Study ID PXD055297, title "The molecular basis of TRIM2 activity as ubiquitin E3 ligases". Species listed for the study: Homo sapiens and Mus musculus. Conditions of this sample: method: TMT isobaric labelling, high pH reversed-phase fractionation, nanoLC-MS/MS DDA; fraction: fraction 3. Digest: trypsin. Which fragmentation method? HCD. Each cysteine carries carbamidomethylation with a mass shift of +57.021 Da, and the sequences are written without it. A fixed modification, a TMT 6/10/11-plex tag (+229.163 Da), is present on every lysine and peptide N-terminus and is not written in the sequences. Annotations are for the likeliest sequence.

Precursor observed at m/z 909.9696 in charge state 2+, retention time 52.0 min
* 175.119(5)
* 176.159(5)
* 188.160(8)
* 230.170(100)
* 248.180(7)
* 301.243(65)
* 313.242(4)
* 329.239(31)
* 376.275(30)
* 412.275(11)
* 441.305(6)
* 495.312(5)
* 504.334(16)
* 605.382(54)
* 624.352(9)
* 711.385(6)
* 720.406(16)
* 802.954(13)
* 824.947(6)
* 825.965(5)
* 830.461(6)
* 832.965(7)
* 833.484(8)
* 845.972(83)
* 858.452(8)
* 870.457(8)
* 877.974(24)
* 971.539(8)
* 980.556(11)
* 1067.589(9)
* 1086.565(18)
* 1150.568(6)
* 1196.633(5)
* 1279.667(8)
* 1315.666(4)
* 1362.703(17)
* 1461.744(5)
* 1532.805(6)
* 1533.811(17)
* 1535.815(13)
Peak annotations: 376.275 = y1 +K, 504.334 = y2 +Q, 605.382 = y3 +T, 720.406 = y4 +D, 833.484 = y5 +I, 980.556 = y6 +F, 1067.589 = y7 +S, 1196.633 = y8 +E, 329.239 = b1 +V, 1279.667 = y9-CH4SO, 412.275 = b2-CH4SO, 1150.568 = b8-CH4SO, 301.243 = a1, 877.974 = p-CH4SO 2+, 230.170 = whole tag
Top candidate: VM[Oxidation]M[Oxidation]ESFIDTQK
Confidence in the match: 99%
Theoretical neutral mass: 1817.9309 Da | Precursor mass error: -3.4 ppm | Bond coverage: 9 of 10 | Protein: DNA replication licensing factor MCM2 (Mcm2, P97310) | Protein positions: 797-807 | Protein's organism: Mus musculus | Neutral mass: 1817.925 Da | Residues whose order the peaks leave open: none